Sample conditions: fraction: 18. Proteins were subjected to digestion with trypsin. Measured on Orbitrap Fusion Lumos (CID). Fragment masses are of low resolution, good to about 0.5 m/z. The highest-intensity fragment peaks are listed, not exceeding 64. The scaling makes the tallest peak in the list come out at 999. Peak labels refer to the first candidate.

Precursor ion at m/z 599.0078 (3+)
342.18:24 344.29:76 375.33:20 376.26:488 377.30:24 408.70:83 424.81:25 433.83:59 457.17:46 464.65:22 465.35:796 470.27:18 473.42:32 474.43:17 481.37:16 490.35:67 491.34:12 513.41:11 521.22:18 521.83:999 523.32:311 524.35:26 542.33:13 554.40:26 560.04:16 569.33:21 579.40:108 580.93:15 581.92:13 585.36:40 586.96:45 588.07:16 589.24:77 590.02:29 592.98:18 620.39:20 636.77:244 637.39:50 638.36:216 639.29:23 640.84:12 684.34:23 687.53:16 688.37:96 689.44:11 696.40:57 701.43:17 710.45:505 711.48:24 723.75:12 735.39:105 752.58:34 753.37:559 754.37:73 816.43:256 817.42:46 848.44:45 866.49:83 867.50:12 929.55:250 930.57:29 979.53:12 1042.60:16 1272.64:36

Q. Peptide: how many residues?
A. Its length is 11 residues.

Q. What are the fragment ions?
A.
376.26,y1
408.70,b5 2+
424.81,y5-H2O 2+
433.83,y5 2+
465.35,b6 2+
521.83,b7 2+
523.32,y2
524.35,y2 isotope
554.40,y7 2+
579.40,b8 2+
589.24,b3
636.77,b9 2+
638.36,y3
639.29,y3 isotope
688.37,b4
689.44,b4 isotope
710.45,b10 2+
735.39,y4-H2O
753.37,y4
754.37,y4 isotope
816.43,b5
817.42,b5 isotope
848.44,y5-H2O
866.49,y5
867.50,y5 isotope
929.55,b6
930.57,b6 isotope
979.53,y6
1042.60,b7
1272.64,b9

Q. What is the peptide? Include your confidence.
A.
- [+229.1629]-EMVVQLLDDFK[+229.1629] (confidence 99%)